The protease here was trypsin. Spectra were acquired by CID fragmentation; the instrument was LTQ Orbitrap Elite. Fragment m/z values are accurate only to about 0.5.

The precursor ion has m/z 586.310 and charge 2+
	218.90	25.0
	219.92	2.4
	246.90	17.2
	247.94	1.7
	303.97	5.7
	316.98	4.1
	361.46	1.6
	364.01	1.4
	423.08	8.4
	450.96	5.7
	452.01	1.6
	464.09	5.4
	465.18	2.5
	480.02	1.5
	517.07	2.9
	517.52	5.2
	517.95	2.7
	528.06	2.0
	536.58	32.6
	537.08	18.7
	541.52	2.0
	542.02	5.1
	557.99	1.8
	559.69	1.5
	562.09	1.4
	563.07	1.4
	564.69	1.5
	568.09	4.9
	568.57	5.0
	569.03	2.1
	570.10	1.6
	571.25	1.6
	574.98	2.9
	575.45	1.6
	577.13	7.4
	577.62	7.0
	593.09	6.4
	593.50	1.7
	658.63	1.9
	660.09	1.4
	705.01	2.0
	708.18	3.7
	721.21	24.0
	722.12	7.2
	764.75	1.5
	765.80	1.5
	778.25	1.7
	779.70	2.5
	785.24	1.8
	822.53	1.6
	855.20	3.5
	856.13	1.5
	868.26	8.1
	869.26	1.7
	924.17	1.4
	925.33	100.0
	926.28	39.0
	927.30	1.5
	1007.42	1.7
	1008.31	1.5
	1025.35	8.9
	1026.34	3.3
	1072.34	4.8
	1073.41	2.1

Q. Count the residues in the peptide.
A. It contains 10 residues.

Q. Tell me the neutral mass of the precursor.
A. Evaluating 2 × (m/z − 1.00728) gives 1170.605 Da.

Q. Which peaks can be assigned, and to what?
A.
* 316.98 = y3 +GIK
* 464.09 = y4 +F
* 593.09 = y5 +E
* 721.21 = y6 +Q
* 868.26 = y7 +F
* 925.33 = y8 +G
* 1072.34 = y9 +F
* 536.58 = y9++
* 246.90 = b2 +VF
* 303.97 = b3 +G
* 450.96 = b4 +F
* 708.18 = b6 +QE
* 855.20 = b7 +F
* 1025.35 = b9 +GI
* 218.90 = a2
* 423.08 = a4
* 577.13 = parent-H2O++
* 452.01 = b4 M+1
* 722.12 = y6 M+1
* 856.13 = b7 M+1
* 869.26 = y7 M+1
* 926.28 = y8 M+1
* 1026.34 = b9 M+1
* 1073.41 = y9 M+1

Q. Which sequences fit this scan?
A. VFGFQEFGIK (prob. 99%)

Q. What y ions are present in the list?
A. y3, y4, y5, y6, y7, y8 and y9.

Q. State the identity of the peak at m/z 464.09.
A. m/z 464.09, ion y4, the last 4 residues (FGIK), charge 1+.